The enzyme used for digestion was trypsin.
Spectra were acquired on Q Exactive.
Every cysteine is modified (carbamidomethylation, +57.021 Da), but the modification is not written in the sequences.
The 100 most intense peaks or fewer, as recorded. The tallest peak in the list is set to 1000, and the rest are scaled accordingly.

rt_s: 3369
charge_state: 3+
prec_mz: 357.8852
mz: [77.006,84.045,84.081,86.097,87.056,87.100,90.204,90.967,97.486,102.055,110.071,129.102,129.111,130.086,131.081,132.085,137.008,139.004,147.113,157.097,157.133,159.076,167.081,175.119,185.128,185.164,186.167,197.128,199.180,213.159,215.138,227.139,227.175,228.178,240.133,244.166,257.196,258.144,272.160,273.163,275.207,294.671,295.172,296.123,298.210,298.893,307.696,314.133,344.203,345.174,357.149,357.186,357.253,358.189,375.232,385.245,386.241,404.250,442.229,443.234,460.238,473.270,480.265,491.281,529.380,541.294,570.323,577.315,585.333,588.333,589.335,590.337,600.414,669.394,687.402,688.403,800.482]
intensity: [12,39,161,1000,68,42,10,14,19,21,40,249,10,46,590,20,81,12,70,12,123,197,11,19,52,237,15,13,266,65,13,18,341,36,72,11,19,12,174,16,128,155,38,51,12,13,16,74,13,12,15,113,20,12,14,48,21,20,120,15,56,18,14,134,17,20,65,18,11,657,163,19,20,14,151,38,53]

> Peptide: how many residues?
Residues: 10.

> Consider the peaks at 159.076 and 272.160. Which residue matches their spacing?
Measured gap 113.084 versus residue mass 113.084: a match to leucine or isoleucine (L/I).

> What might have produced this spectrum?
1. SAILVPSEKK [firm]

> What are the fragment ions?
84.05 is immonium E-H2O, 84.08 is immonium K-NH3, 86.10 is immonium L/I, 87.10 is immonium L/I 13C, 102.06 is immonium E, 129.10 is y1-H2O, 130.09 is y1-NH3, 131.08 is a2, 132.09 is a2 13C, 147.11 is y1, 157.13 is AI-CO internal, 159.08 is b2, 185.13 is AI internal, 185.16 is LV-CO internal, 186.17 is LV-CO internal 13C, 197.13 is VP internal, 199.18 is IL-CO internal, 213.16 is LV internal, 227.18 is IL internal, 228.18 is IL internal 13C, 240.13 is EK-H2O internal, 244.17 is a3, 257.20 is y2-H2O, 258.14 is EK internal, 272.16 is b3, 273.16 is b3 13C, 275.21 is y2, 294.67 is y5 2+, 295.17 is y5 2+ 13C, 296.12 is PSE-H2O internal, 298.21 is AIL internal, 314.13 is PSE internal, 344.20 is y6 2+, 345.17 is SEK internal, 385.25 is b4, 386.24 is y3-H2O, 404.25 is y3, 442.23 is PSEK internal, 443.23 is PSEK internal 13C, 473.27 is y4-H2O, 491.28 is y4, 570.32 is y5-H2O, 588.33 is y5, 589.34 is y5 13C, 590.34 is y5 13C2, 669.39 is y6-H2O, 687.40 is y6, 688.40 is y6 13C, 800.48 is y7

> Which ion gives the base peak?
The signal at m/z 86.097 is annotated immonium L/I: the immonium ion of leucine or isoleucine.

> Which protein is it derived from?
Microtubule-associated protein (MAP2, F6Y384, Macaca mulatta), residues 1634 to 1643 (not unique: other genes encoding it, 1).

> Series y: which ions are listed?
y1, y2, y3, y4, y5, y6 and y7.

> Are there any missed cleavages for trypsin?
Uncut after K9; total 1.